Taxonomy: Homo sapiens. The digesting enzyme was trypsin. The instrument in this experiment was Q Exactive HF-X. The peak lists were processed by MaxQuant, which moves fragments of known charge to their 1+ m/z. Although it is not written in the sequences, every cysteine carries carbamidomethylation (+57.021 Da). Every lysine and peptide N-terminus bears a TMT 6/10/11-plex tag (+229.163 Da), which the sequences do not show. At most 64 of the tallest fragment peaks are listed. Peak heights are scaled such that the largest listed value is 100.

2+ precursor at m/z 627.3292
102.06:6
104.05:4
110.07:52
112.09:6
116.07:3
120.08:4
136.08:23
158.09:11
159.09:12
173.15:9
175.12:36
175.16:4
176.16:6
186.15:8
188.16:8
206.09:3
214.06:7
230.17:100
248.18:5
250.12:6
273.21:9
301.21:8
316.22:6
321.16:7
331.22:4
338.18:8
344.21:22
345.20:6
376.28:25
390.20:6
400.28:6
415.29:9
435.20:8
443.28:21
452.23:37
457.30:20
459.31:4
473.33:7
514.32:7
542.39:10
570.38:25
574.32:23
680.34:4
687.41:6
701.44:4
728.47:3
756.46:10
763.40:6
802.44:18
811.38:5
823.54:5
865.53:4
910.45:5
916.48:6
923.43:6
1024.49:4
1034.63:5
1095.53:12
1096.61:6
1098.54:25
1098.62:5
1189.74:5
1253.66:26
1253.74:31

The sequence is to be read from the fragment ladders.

Neutral mass 1252.644 Da (precursor m/z 627.3292, 2+).

With water plus a proton (19.018) as the starting point, the y ladder from the C-terminus reads:
y1 175.12: +156.10 = R
y2 338.18: +163.06 = Y
y3 452.23: +114.05 = N
y5 680.34: +228.11 = a mass that would fit D + L/I, or E + V, or M + P
y6 811.38: +131.04 = M
y7 910.45: +99.07 = V
Delta (MH+ - last y): 343.20 = N with the terminal +229.16

b ions: N-terminus first, starting mass one proton (1.007):
b1 344.21: +343.20 = N with the terminal +229.16
b2 443.28: +99.07 = V
b3 574.32: +131.04 = M
b4 687.41: +113.09 = L/I
b5 802.44: +115.03 = D
b6 916.48: +114.04 = N
From the last b ion to the whole peptide (MH+ - H2O): 319.16 = a mass that would fit R + Y

With a calculated mass of 1252.644 Da, NVMLDNYR is the matched peptide. The steps do not tell L from I, so the letters chosen there are not shown by the ladders.

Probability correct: 99%
Fragment matches: y1+ = 175.12; y2+ = 338.18; y3+ = 452.23; y5+ = 680.34; y6+ = 811.38; y7+ = 910.45; b1+ = 344.21; b2+ = 443.28; b3+ = 574.32; b4+ = 687.41; b5+ = 802.44; b6+ = 916.48; y1-NH3+ = 158.09; y2-NH3+ = 321.16; y3-NH3+ = 435.20; a1+ = 316.22; a2+ = 415.29; p+ = 1253.66; M immonium = 104.05; R-NH3 immonium = 112.09; Y immonium = 136.08; cleaved tag = 230.17